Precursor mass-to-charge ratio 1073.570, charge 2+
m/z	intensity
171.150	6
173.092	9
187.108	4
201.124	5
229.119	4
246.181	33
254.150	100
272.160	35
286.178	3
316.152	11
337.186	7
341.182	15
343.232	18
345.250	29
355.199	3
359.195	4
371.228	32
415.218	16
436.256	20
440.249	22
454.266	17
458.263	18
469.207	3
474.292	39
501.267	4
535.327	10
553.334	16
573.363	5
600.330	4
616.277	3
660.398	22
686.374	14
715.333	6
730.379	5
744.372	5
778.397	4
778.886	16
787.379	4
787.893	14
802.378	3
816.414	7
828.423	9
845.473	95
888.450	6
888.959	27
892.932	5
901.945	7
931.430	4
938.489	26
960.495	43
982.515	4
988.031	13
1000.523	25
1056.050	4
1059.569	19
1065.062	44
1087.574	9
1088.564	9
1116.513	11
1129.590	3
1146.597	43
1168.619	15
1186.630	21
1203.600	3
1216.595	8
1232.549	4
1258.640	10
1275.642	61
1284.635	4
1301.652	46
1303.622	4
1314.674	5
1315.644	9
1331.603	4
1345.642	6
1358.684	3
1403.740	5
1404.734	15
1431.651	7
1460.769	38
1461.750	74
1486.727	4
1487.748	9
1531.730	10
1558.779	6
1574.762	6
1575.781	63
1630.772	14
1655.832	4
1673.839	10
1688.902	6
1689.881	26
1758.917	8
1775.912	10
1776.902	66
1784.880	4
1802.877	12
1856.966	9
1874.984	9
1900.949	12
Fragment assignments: y2+ at 246.181; y3+ at 345.250; y4+ at 474.292; y5+ at 573.363; y6+ at 660.398; y8+ at 845.473; y9+ at 960.495; y10+ at 1059.569; y11+ at 1146.597; y12+ at 1275.642; y13+ at 1403.740; y14+ at 1460.769; y15+ at 1575.781; y16+ at 1688.902; y17+ at 1775.912; y17++ at 888.450; y18+ at 1874.984; b2+ at 173.092; b3+ at 272.160; b4+ at 371.228; b5+ at 458.263; b7+ at 686.374; b10+ at 1000.523; b11+ at 1087.574; b12+ at 1186.630; b13+ at 1301.652; b14+ at 1358.684; b15+ at 1486.727; b16++ at 787.379; b19+ at 1900.949; y11-NH3+ at 1129.590; y12-NH3+ at 1258.640; y15-NH3+ at 1558.779; y18-H2O+ at 1856.966; b3-H2O+ at 254.150; b5-H2O+ at 440.249; b6-H2O+ at 553.334; b10-H2O+ at 982.515; b12-H2O+ at 1168.619; b13-NH3+ at 1284.635; b16-H2O++ at 778.397; b16-NH3++ at 778.886; b17-NH3+ at 1655.832; b17-NH3++ at 828.423; b18-NH3+ at 1784.880; b18-NH3++ at 892.932; a4+ at 343.232; precursor-NH3++ at 1065.062; internal-VS at 187.108; internal-TV at 201.124; internal-LD at 229.119; internal-VVS at 286.178; internal-SLD at 316.152; internal-VSLD at 415.218
Proposed peptide: ATVVSLDGKESVDGQSVEVVK
Probability: 0.99
Modifications: none
Molecular formula: C91H156N24O35
Monoisotopic mass: 2145.1165 Da
Share of listed intensity explained: 67%
Protein match: Porphobilinogen deaminase (SMACR_07975, A0A8S8ZMP3)
Protein's organism: Sordaria macrospora
Observed mass: 2145.125 Da
Stretches of unproven order: A1-T2, V20-K21

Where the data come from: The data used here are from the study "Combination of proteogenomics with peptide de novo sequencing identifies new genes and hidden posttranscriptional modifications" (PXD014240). In terms of species, the sample is from Sordaria macrospora. The sample: strain: R19027 (wild type); genotype: wild type; genome: PRJNA391581; material: mycelium; time: 7 days; medium: BMM liquid medium; method: trypsin digestion, pH 8. The proteins had been digested by trypsin.